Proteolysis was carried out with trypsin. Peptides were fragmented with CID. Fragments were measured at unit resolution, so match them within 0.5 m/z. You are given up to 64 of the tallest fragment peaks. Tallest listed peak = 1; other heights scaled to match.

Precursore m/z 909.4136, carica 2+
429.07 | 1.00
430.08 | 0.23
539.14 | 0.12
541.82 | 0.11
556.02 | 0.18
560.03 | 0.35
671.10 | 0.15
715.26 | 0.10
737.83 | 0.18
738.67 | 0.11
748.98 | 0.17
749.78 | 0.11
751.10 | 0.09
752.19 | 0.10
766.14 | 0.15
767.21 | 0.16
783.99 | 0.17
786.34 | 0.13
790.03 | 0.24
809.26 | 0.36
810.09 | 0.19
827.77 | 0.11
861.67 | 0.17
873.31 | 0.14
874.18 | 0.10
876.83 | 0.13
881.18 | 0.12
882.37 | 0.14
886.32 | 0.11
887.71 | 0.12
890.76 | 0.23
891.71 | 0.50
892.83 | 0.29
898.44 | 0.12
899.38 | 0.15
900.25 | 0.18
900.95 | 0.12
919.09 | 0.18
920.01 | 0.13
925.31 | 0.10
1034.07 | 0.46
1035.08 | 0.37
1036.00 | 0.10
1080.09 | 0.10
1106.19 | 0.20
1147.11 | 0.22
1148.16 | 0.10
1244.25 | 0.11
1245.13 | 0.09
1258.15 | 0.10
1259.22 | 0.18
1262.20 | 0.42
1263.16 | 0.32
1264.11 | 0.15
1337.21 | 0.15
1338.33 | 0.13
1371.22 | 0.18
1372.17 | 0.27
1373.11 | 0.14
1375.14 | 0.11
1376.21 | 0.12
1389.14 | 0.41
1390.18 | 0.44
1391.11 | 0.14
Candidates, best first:
1. SLNQLDLDEDDMPQGK (99%)
Modifications: none | Chemical formula: C74H120N20O31S | Theoretical neutral mass: 1816.8149 Da | Precursor mass error: -1.2 ppm | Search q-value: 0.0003 | Observed mass: 1816.813 Da | Residues the ladder does not order: S1-L2, Q4-L5, P13-K16
Annotation:
429.07 → y4
430.08 → y4+i
556.02 → b5
560.03 → y5
671.10 → b6
752.19 → y13(2+)
766.14 → b7-H2O
767.21 → b7-NH3
790.03 → y7
809.26 → y14(2+)
881.18 → b8-H2O
900.25 → parent-H2O(2+)
919.09 → y8
920.01 → y8+i
1034.07 → y9
1035.08 → y9+i
1147.11 → y10
1148.16 → y10+i
1244.25 → y11-H2O
1245.13 → y11-H2O+i
1258.15 → b11
1262.20 → y11
1263.16 → y11+i
1371.22 → b12-H2O